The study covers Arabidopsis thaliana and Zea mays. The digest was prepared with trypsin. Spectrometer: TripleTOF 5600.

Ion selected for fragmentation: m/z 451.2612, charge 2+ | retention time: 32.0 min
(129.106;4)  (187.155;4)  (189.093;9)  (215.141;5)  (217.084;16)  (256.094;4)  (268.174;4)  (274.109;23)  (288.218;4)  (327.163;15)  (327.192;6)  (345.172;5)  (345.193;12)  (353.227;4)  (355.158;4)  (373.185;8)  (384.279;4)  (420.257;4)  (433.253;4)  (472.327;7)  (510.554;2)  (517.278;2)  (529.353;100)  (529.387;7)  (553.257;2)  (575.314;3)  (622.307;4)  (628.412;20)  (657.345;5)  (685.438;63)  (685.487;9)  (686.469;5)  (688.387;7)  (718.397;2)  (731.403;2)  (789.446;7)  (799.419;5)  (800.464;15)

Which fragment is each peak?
{"189.09": "a2+", "217.08": "b2+", "256.09": "b3-H2O+", "274.11": "b3+", "355.16": "b4-H2O+", "373.19": "b4+", "384.28": "y3-NH3+", "472.33": "y4+", "529.35": "y5+", "628.41": "y6+", "685.44": "y7+", "800.46": "y8+"}

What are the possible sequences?
TDGVGALLR, 0.99

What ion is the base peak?
The ion at m/z 529.353 is y5+, corresponding to the last 5 residues (GALLR), charge 1+.

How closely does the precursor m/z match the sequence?
Calc. m/z 451.2587, error +5.5 ppm.

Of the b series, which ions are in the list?
b2, b3 and b4.